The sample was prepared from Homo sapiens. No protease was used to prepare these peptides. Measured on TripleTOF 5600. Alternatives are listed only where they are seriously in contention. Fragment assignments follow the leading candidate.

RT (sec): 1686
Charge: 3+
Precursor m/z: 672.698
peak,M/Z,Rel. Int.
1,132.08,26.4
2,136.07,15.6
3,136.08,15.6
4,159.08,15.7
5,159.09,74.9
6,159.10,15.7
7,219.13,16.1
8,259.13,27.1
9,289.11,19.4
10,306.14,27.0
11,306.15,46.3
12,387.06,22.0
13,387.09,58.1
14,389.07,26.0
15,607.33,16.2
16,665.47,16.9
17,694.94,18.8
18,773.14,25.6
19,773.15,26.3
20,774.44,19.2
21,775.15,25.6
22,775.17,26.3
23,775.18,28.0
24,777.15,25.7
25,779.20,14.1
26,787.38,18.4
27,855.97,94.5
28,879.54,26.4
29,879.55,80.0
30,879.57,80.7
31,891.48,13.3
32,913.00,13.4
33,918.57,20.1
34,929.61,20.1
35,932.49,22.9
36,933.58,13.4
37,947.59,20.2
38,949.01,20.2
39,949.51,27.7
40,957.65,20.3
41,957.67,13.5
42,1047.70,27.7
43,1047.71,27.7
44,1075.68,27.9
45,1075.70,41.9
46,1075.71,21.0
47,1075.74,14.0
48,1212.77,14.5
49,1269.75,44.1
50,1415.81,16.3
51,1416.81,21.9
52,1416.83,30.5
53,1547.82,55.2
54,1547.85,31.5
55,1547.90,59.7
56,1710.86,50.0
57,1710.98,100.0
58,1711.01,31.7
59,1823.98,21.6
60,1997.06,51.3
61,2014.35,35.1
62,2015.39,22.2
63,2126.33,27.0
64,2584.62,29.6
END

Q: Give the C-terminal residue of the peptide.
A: Threonine, written T.

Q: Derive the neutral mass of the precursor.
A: 2015.072 Da, which is the difference m/z − 1.00728 multiplied by 3.

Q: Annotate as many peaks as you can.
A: 306.14 is y2, 665.47 is b6, 879.54 is b8, 1075.68 is b10, 1212.77 is b11, 1269.75 is b12, 1416.81 is b13, 1547.85 is b14, 774.44 is b14^2, 1710.86 is b15, 855.97 is b15^2, 949.01 is b16^2, 136.08 is imm Y, 159.09 is imm W, 949.51 is b16^2+i

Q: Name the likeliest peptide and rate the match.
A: KPRAIVVDPVHGFMYWT
Confidence: firm
Alternative assignments: -